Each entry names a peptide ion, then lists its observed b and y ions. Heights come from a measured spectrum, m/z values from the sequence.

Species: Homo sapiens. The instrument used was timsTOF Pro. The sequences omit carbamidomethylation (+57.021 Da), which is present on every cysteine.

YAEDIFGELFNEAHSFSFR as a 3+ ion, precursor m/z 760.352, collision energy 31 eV
235.108(71%) [b2+] | 479.177(47%) [b4+] | 592.261(16%) [b5+] | 621.289(91%) [y10++] | 643.320(70%) [y5+] | 677.831(43%) [y11++] | 739.330(81%) [b6+] | 770.863(54%) [y13++] |
844.397(53%) [y14++] | 900.939(100%) [y15++] | 925.394(64%) [b8+] | 1058.492(73%) [y18++] | 1094.501(6%) [y9+] | 1241.570(7%) [y10+]

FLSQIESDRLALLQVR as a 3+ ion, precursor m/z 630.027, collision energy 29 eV
261.160(47%) [b2+] | 348.192(28%) [b3+] | 476.250(56%) [b4+] | 585.851(57%) [y10++] | 628.414(51%) [y5+] | 630.833(41%) [b11++] | 650.373(89%) [y11++] | 706.915(33%) [y12++] |
812.535(14%) [y7+] | 814.460(100%) [y14++] | 871.002(24%) [y15++] | 968.636(40%) [y8+]

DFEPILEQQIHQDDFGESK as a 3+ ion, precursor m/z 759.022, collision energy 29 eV
263.103(100%) [b2+] | 392.145(71%) [b3+] | 489.198(49%) [b4+] | 531.728(31%) [y9++] | 567.277(30%) [y5+] | 588.270(51%) [y10++] | 602.282(22%) [b5+] | 652.299(26%) [y11++] |
716.329(41%) [y12++] | 780.850(28%) [y13++] | 837.392(41%) [y14++] | 844.409(19%) [b7+] | 893.934(20%) [y15++] | 925.390(33%) [y8+] | 942.460(46%) [y16++] | 1006.982(33%) [y17++] |
1021.461(23%) [b17++]

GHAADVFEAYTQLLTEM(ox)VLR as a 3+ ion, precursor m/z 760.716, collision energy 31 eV
337.162(76%) [b4+] | 449.706(67%) [b9++] | 495.786(64%) [y8++] | 531.238(82%) [b10++] | 534.307(50%) [y4+] | 551.257(72%) [b6+] | 559.816(83%) [y9++] | 581.762(100%) [b11++] |
645.791(68%) [b12++] | 663.349(46%) [y5+] | 698.326(76%) [b7+] | 702.333(59%) [b13++] | 727.390(59%) [y12++] | 764.397(49%) [y6+] | 827.368(52%) [b8+] | 877.481(60%) [y7+] |
898.405(53%) [b9+] | 947.438(35%) [b17++] | 990.565(37%) [y8+] | 1061.469(51%) [b10+] | 1219.672(74%) [y10+]

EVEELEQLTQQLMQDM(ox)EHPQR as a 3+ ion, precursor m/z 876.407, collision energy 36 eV
269.148(71%) [y4++] | 303.178(51%) [y2+] | 358.161(57%) [b3+] | 400.230(27%) [y3+] | 487.203(100%) [b4+] | 528.730(43%) [y8++] | 537.289(31%) [y4+] | 594.250(28%) [y9++] |
600.288(56%) [b5+] | 650.792(26%) [y10++] | 714.822(34%) [y11++] | 729.330(44%) [b6+] | 778.851(18%) [y12++] | 813.367(38%) [y6+] | 829.375(76%) [y13++] | 857.389(22%) [b7+] |
885.917(43%) [y14++] | 928.394(24%) [y7+] | 949.946(70%) [y15++] | 970.473(23%) [b8+] | 1014.467(57%) [y16++] | 1071.009(31%) [y17++] | 1071.521(36%) [b9+] | 1135.531(22%) [y18++] |
1200.052(22%) [y19++]

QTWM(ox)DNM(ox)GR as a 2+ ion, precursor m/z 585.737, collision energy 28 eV
230.114(81%) [b2+] | 379.176(78%) [y3+] | 493.219(100%) [y4+] | 563.228(16%) [b4+] | 608.246(92%) [y5+] | 755.281(87%) [y6+] | 941.360(50%) [y7+] | 1042.408(21%) [y8+]